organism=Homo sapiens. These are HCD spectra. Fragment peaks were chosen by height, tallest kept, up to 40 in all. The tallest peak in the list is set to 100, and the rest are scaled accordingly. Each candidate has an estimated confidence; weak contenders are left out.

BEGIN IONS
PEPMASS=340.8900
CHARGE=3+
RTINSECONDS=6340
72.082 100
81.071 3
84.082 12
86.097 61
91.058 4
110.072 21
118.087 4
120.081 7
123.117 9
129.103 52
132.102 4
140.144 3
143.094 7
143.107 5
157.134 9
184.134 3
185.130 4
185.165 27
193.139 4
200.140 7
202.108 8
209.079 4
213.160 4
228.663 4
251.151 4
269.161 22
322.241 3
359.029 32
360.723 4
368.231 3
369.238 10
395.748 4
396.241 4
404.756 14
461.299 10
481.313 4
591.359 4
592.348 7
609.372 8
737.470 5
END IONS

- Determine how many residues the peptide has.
  Its length is 9 residues.

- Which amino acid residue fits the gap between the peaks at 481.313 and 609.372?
  They sit 128.059 apart, and that matches glutamine (Q) (residue mass 128.059).

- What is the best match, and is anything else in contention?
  {"VLAKQLVHL": "99%"}

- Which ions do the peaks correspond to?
  72.082 = immonium V; 86.097 = immonium L/I; 185.165 = a2; 269.161 = y2; 110.072 = immonium H; 404.756 = y7^2; 84.082 = immonium K-NH3; 369.238 = y6^2; 461.299 = y8^2; 157.134 = LA-CO internal; 609.372 = y5; 200.140 = AK internal; 592.348 = y5-NH3; 737.470 = y6; 481.313 = y4; 251.151 = y2-H2O; 213.160 = b2; 360.723 = y6-NH3^2; 185.130 = LA internal; 132.102 = y1; 396.241 = y7-NH3^2; 368.231 = y3